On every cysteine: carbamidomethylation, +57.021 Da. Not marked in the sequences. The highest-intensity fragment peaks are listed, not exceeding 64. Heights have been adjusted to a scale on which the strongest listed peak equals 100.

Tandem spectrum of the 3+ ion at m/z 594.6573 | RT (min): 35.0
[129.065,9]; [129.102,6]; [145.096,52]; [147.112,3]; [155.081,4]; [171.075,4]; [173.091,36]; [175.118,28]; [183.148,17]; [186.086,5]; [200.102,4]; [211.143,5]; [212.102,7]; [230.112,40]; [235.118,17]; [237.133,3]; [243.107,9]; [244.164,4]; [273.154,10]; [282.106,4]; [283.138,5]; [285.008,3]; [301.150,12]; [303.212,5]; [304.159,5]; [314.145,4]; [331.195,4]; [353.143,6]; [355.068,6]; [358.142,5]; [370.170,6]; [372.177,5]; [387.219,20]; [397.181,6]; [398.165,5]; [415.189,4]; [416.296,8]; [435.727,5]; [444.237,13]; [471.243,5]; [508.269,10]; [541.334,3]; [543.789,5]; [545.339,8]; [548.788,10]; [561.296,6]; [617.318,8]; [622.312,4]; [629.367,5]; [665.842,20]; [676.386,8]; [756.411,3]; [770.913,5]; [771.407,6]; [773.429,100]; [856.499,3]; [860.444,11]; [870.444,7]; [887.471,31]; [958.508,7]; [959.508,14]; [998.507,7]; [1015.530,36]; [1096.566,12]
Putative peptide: AGIPLPHHVALDKEER
Estimated confidence: 99%
Calculated mass: 1780.9584 Da; Mass error: -4.7 ppm; Intensity explained: 18%; Bonds covered: 10 of 15; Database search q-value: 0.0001; From protein: Teneurin NHL domain-containing protein (NITMOv2_3618, A0A0K2GGC8); Protein positions: 33-48; Organism: Nitrospira moscoviensis
Identified fragments: y1 at 175.118; y2 at 304.159; y4 at 561.296; y7 at 860.444; y8 at 959.508; y9 at 1096.566; y9(2+) at 548.788; y10(2+) at 617.318; y11(2+) at 665.842; y13(2+) at 770.913; b2 at 129.065; y3-18 at 415.189

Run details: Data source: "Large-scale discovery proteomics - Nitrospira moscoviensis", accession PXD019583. Species sampled: Nitrospira moscoviensis. The sample: run type: fraction series; strain: M-1; genome: NZ_CP011801.1; material: cells; medium: NOB mineral salts medium with nitrite; setting: membrane bioreactor, steady state; extract: soluble protein fraction, high pH reversed-phase fractionated; fraction: high pH fraction 4. Digestion was done with trypsin. Mass spectrometer used: Q Exactive.